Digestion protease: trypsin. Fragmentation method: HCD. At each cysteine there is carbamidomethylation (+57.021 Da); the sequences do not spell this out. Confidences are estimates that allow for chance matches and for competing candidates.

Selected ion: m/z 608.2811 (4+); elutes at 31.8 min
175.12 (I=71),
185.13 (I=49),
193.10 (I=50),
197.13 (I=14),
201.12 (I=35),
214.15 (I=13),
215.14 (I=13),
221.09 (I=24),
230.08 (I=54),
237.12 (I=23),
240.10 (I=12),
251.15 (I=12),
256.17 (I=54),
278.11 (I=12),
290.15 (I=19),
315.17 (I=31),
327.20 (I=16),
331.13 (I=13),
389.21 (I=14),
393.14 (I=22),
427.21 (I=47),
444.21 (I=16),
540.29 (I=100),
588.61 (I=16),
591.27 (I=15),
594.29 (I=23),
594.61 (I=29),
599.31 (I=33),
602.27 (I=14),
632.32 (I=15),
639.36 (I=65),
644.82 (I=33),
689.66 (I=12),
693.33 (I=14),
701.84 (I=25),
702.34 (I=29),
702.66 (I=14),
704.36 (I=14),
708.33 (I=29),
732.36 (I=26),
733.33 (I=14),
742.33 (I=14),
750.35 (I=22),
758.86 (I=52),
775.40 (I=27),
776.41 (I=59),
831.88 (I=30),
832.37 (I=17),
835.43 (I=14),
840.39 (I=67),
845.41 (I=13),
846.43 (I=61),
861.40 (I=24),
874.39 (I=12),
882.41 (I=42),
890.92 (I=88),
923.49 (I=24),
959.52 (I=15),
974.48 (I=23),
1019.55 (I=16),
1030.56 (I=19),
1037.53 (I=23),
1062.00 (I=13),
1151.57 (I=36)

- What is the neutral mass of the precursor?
  2429.095 Da, found by subtracting 1.00728 from the m/z and multiplying the difference by 4.

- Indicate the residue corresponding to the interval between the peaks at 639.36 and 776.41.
  The step is 137.05; histidine (H) has residue mass 137.06 and matches it.

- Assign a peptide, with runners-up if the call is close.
  SGYGGDITYNNHNNFHVLHDR
Confidence: 99%

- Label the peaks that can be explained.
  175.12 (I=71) y1,
185.13 (I=49) unknown,
193.10 (I=50) internal-GY-CO,
197.13 (I=14) internal-IT-H2O,
201.12 (I=35) unknown,
214.15 (I=13) unknown,
215.14 (I=13) internal-IT,
221.09 (I=24) internal-GY,
230.08 (I=54) internal-GGD,
237.12 (I=23) unknown,
240.10 (I=12) unknown,
251.15 (I=12) internal-LH,
256.17 (I=54) unknown,
278.11 (I=12) internal-YN,
290.15 (I=19) y2,
315.17 (I=31) unknown,
327.20 (I=16) unknown,
331.13 (I=13) unknown,
389.21 (I=14) unknown,
393.14 (I=22) internal-YGGD,
427.21 (I=47) y3,
444.21 (I=16) unknown,
540.29 (I=100) y4,
588.61 (I=16) unknown,
591.27 (I=15) unknown,
594.29 (I=23) y14^3+,
594.61 (I=29) y14^3+ M+1,
599.31 (I=33) unknown,
602.27 (I=14) unknown,
632.32 (I=15) unknown,
639.36 (I=65) y5,
644.82 (I=33) y10^2+,
689.66 (I=12) unknown,
693.33 (I=14) y11-NH3^2+,
701.84 (I=25) y11^2+,
702.34 (I=29) unknown,
702.66 (I=14) unknown,
704.36 (I=14) unknown,
708.33 (I=29) y18^3+,
732.36 (I=26) unknown,
733.33 (I=14) unknown,
742.33 (I=14) unknown,
750.35 (I=22) y12-NH3^2+,
758.86 (I=52) y12^2+,
775.40 (I=27) unknown,
776.41 (I=59) y6,
831.88 (I=30) y13-NH3^2+,
832.37 (I=17) unknown,
835.43 (I=14) unknown,
840.39 (I=67) y13^2+,
845.41 (I=13) unknown,
846.43 (I=61) unknown,
861.40 (I=24) unknown,
874.39 (I=12) unknown,
882.41 (I=42) y14-NH3^2+,
890.92 (I=88) y14^2+,
923.49 (I=24) y7,
959.52 (I=15) unknown,
974.48 (I=23) unknown,
1019.55 (I=16) unknown,
1030.56 (I=19) unknown,
1037.53 (I=23) y8,
1062.00 (I=13) y18^2+,
1151.57 (I=36) y9

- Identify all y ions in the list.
  y1, y2, y3, y4, y5, y6, y7, y8, y9, y10, y11, y12, y13, y14 and y18.

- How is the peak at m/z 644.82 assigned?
  The signal at m/z 644.82 is annotated y10^2+: the last 10 residues (HNNFHVLHDR), charge 2+.